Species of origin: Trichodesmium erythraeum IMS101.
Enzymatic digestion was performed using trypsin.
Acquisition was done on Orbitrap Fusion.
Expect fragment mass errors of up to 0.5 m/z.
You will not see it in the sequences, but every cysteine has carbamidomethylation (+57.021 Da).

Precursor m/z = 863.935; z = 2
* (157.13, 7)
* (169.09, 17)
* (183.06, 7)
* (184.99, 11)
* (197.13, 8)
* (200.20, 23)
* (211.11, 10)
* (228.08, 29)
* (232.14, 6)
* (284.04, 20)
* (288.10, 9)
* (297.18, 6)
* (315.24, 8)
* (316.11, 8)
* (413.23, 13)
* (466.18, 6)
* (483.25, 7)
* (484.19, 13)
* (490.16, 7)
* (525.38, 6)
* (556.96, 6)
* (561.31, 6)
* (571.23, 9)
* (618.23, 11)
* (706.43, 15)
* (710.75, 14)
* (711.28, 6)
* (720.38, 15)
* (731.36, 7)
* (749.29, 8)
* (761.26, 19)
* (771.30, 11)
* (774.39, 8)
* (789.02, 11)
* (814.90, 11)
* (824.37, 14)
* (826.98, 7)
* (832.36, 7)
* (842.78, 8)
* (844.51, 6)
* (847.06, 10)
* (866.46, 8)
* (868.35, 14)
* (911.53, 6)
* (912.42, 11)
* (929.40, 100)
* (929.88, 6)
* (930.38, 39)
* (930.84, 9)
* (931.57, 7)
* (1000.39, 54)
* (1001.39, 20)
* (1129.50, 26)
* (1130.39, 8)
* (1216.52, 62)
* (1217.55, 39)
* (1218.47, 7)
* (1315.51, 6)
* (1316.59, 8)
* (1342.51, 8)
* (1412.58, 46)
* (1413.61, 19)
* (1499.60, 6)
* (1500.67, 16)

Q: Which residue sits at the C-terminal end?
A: Arginine, R.

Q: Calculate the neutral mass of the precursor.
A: 1725.855 Da, the result of (m/z minus 1.00728) times 2.

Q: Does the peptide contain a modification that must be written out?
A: No, there is none to report.

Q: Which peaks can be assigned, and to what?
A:
* 157.13 = y1-H2O
* 200.20 = a2
* 211.11 = b2-NH3
* 228.08 = b2
* 232.14 = y2
* 297.18 = b3-H2O
* 315.24 = b3
* 483.25 = a5
* 490.16 = y4
* 618.23 = y5
* 731.36 = y6
* 832.36 = y7
* 911.53 = y8-H2O
* 912.42 = y8-NH3
* 929.40 = y8
* 1000.39 = y9
* 1001.39 = y9 iso1
* 1129.50 = y10
* 1130.39 = y10 iso1
* 1216.52 = y11
* 1217.55 = y11 iso1
* 1315.51 = y12
* 1412.58 = y13
* 1413.61 = y13 iso1
* 1499.60 = y14

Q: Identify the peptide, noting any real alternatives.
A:
#1 NISPVSEAPTIQEEGR: high

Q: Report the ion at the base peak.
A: m/z 929.40 is assigned as y8, that is, the last 8 residues (PTIQEEGR), charge 1+.

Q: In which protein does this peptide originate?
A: ParB/Sulfiredoxin domain-containing protein (Tery_0144, Q11A35), residues 116 to 131.

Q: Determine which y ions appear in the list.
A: y2, y4, y5, y6, y7, y8, y9, y10, y11, y12, y13 and y14.

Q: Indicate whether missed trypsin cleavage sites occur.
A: No missed sites.